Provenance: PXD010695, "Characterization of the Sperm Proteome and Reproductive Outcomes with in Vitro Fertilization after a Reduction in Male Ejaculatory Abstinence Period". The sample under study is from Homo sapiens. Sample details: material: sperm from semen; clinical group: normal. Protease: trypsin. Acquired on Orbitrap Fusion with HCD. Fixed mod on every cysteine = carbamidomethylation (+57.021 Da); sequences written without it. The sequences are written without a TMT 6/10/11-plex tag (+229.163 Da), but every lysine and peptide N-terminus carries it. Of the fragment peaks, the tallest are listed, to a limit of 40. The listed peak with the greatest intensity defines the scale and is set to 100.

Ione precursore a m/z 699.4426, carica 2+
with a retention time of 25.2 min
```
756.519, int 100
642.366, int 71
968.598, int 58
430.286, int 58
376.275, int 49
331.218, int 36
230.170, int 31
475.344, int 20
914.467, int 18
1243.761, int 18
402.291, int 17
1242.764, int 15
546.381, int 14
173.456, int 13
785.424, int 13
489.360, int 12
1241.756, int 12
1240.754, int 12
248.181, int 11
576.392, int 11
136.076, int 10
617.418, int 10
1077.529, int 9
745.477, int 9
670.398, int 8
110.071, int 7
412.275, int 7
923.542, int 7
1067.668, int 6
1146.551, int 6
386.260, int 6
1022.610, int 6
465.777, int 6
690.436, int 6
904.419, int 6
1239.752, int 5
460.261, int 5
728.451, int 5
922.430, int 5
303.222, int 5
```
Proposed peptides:
1. TVPDPLAVK (confidence 0.99)
Elemental formula: C59[13C]8H114N12[15N]2O17 | Theoretical neutral mass: 1396.8695 Da | Error: +0.8 ppm | Intensity explained: 68% | Source protein: Disintegrin and metalloproteinase domain-containing protein 32 (ADAM32, Q8TC27) | Taxon: Homo sapiens
Assigned peaks: 756.519 y5; 642.366 b4; 968.598 y7; 430.286 b2; 376.275 y1; 331.218 b1; 230.170 cleaved tag; 475.344 y2; 402.291 a2; 546.381 y3; 412.275 b2-H2O; 923.542 b7; 1067.668 y8; 1022.610 b8; 690.436 prec-H2O++; 303.222 a1